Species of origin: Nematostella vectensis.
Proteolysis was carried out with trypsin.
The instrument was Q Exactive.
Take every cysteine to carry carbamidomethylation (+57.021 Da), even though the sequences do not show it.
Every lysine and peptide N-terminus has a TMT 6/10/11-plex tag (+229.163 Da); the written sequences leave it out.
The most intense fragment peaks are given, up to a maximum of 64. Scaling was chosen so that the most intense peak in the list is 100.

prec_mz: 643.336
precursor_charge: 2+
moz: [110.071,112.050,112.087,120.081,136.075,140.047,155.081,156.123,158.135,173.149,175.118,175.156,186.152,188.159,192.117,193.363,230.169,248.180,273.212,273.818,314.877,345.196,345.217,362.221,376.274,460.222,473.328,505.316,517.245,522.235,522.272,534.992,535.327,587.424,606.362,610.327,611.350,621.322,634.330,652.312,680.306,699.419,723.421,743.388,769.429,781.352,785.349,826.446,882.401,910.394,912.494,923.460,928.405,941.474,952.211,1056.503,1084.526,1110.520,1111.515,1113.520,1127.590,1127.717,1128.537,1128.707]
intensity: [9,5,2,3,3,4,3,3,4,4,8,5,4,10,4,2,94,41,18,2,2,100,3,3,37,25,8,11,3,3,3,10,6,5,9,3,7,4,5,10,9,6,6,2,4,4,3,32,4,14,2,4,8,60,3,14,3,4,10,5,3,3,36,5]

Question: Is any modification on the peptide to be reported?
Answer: Yes, the peptide carries deamidation on N1.

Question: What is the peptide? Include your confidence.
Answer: N(+0.98)DGYTEK
Conf.: 0.99
Competing matches: -

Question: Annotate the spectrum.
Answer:
345.196  b1
230.169  intact tag
941.474  y6
376.274  y1
826.446  y5
460.222  b2
910.394  b6
505.316  y2
652.312  a4
606.362  y3
680.306  b4
634.330  precursor-H2O²⁺
923.460  y6-H2O
882.401  a6
769.429  y4
781.352  b5
136.075  imm. Y
517.245  b3

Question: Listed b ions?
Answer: b1, b2, b3, b4, b5 and b6.

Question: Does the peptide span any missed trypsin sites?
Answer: None were missed.